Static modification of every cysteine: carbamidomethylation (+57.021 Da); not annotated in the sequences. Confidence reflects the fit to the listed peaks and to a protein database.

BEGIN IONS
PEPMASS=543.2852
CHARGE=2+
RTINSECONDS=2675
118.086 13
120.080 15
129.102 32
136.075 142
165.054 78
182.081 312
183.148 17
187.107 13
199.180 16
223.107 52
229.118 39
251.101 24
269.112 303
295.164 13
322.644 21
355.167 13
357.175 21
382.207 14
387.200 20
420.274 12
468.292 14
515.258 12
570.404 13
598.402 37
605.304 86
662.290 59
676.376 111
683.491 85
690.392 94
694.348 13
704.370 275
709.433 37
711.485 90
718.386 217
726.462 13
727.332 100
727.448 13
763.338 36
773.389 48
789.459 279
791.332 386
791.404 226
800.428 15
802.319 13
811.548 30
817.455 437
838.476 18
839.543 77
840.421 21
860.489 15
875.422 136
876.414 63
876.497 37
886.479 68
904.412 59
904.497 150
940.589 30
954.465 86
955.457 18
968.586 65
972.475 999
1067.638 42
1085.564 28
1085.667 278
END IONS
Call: IPTRSYVSY
Est. probability: 0.99
Competing matches: nothing close
Mods: none | Error: +0.5 ppm | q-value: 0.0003 | Protein match: Membrane-spanning 4-domains subfamily A member 6A (MS4A6A, Q9H2W1) | Location: 156-164 | Neutral mass: 1084.556 Da | Residues whose order the peaks leave open: T3-R4, S5-Y6
Ion assignments: 136.08 immonium Y | 182.08 y1 | 183.15 a2 | 187.11 int(VS) | 251.10 y2-18 | 269.11 y2 | 468.29 b4 | 605.30 int(PTRSY) | 690.39 a6 | 704.37 int(PTRSYV) | 718.39 b6 | 789.46 a7 | 800.43 b7-17 | 817.46 b7 | 875.42 y7 | 886.48 b8-18 | 954.47 y8-18 | 955.46 y8-17 | 972.48 y8 | 1085.56 parent

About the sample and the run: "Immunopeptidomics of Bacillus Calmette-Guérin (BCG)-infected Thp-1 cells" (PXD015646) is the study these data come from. Sample details: organism: Homo sapiens infected with Mycobacterium bovis BCG; strain: THP-1; material: macrophage-like cells (PMA-differentiated); treatment: infection with BCG-GFP; extract: HLA class I-bound peptides (W6/32 immunoprecipitation); fraction: pooled odd HPLC fractions. The peptides under study were measured in the absence of a protease digestion step. For these measurements the instrument was Orbitrap Fusion Lumos.